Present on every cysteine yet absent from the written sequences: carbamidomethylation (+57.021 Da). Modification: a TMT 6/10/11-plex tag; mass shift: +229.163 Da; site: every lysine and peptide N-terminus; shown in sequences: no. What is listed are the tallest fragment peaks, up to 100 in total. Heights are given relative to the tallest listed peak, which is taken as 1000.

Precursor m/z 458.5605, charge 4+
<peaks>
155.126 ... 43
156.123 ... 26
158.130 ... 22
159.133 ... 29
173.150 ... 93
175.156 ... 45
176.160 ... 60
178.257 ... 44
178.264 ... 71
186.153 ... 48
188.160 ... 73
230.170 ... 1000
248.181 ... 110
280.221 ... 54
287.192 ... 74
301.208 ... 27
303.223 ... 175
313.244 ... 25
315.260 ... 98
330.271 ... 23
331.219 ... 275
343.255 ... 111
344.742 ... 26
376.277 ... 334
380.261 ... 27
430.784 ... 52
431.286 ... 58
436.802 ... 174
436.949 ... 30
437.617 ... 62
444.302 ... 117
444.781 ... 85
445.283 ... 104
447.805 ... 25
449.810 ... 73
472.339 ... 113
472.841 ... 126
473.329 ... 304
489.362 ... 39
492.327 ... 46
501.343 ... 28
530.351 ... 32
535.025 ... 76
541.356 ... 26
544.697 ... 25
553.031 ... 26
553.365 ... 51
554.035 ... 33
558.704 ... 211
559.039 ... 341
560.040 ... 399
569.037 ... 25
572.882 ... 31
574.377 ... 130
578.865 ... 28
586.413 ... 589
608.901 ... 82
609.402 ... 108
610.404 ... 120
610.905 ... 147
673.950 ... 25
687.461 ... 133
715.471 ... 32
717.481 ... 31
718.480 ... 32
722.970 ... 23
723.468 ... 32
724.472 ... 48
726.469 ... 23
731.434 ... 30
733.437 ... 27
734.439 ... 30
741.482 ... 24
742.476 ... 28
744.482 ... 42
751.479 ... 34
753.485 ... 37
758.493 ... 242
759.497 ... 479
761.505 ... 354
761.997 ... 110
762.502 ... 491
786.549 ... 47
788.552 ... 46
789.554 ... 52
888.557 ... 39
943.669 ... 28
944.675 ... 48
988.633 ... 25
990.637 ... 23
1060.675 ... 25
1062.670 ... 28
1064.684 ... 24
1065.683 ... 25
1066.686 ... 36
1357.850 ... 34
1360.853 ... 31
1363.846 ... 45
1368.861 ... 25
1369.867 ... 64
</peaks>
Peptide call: TKAEPLKK 0.90
Mods: only the fixed ones
Formula: C73[13C]16H155N15[15N]4O20
Theoretical neutral mass: 1830.2114 Da
Share of listed intensity explained: 23%
Backbone bonds with an ion: 5 of 7
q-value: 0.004
Neutral mass: 1830.213 Da
Order taken from the database: P5-K7
Marked peaks:
230.170  tag ion
303.223  a1
331.219  b1
344.742  b2 2+
376.277  y1
380.261  b3 2+
444.781  b4 2+
472.339  y4 2+
472.841  y4 2+ iso1
888.557  b4
943.669  y4

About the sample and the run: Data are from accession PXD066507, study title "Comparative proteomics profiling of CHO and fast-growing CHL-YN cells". The material is from Cricetulus griseus. Experimental condition: tmt channels: CHO-K1-IgG cells, CHL-YN-IgG cells, lung tissue (triplicates); fraction: 24. Protease for the digest: trypsin. Measured on Orbitrap Fusion Lumos (HCD).